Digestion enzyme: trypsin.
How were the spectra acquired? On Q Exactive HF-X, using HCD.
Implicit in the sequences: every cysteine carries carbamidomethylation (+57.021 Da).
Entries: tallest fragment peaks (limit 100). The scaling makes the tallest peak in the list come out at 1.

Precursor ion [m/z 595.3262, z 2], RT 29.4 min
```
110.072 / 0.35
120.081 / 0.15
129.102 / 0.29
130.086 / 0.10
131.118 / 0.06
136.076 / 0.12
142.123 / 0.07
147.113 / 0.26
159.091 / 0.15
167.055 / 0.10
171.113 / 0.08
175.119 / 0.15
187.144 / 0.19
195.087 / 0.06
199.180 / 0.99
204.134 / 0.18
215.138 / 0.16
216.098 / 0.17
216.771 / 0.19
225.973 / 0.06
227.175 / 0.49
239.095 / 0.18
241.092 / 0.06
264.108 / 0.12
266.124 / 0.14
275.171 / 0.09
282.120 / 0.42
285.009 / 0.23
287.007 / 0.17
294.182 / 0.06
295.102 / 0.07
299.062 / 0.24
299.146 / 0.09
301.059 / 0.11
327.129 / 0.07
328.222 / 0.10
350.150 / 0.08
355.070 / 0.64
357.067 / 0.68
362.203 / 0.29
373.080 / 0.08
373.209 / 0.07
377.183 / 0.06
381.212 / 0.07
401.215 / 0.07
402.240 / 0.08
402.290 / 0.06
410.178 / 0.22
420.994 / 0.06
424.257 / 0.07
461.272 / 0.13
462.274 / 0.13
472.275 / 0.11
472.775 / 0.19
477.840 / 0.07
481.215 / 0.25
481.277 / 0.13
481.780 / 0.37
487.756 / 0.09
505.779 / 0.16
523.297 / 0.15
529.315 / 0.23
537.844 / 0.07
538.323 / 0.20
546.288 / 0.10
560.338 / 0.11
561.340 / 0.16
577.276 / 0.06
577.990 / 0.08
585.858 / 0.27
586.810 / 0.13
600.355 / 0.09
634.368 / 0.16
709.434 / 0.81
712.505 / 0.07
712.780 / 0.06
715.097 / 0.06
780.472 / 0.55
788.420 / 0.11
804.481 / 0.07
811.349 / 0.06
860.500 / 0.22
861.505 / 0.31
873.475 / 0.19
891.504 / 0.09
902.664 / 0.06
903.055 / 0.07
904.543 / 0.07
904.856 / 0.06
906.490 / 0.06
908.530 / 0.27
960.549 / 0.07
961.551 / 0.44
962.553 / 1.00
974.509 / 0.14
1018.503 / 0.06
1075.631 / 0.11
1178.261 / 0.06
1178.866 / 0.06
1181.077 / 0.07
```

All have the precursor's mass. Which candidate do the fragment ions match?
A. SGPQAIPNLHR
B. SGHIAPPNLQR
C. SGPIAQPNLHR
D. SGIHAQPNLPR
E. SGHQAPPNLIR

Answer: E
Series b and y, matched ions: 2 for A, 4 for B, 2 for C, 2 for D and 8 for E.

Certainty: 99%
Assigned peaks: y1 +R 175.119 | y6 709.434 | y7 +A 780.472 | y8 +Q 908.530 | y9++ +H 523.297 | b3 +SGH 282.120 | b4 +Q 410.178 | b5 +A 481.215 | y8-NH3 891.504 | b3-H2O 264.108 | prec-NH3++ 586.810 | immonium H 110.072